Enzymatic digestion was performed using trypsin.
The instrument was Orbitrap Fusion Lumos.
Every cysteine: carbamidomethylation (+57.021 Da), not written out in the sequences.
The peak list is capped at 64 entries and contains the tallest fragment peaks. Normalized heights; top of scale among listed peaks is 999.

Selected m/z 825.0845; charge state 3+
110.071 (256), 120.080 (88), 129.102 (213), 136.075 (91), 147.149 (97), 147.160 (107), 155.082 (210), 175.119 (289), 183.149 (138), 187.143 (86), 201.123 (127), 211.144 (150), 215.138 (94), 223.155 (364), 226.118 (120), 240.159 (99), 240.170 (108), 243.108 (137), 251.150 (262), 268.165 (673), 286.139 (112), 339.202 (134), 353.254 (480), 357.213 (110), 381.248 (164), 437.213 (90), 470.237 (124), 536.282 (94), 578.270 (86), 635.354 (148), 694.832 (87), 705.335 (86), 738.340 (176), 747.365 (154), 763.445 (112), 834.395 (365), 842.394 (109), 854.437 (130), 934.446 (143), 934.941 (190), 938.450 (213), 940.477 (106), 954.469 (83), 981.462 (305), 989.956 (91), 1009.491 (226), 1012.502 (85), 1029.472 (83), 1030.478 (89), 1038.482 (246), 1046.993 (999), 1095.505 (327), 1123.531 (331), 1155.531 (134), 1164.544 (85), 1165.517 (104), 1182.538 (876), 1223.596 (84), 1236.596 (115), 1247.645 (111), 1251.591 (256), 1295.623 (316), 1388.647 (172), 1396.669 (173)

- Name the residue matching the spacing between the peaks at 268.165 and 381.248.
  The spacing comes out at 113.083. That corresponds to leucine or isoleucine (L/I), residue mass 113.084.

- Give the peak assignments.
  - 175.119: y1 +R
- 738.340: y8
- 938.450: y10 +IS
- 1009.491: y11 +A
- 1123.531: y12 +N
- 1251.591: y13 +Q
- 1388.647: y14 +H
- 694.832: y14^2
- 934.446: y18^2
- 1046.993: y20^2 +PQ
- 211.144: b2 +LP
- 268.165: b3 +G
- 381.248: b4 +I
- 940.477: b18^2
- 989.956: y19-NH3^2
- 1038.482: y20-NH3^2
- 183.149: a2
- 240.170: a3
- 353.254: a4
- 339.202: int. IPQ
- 705.335: int. PQGQFF
- 110.071: immonium H
- 120.080: immonium F
- 934.941: y18^2 iso1

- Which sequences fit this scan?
  LPGIPQGQFFHQNAISGSSSSSAR (confidence 0.90)

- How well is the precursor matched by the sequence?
  Taking 825.0788 as the calculated m/z, the error equals +6.9 ppm.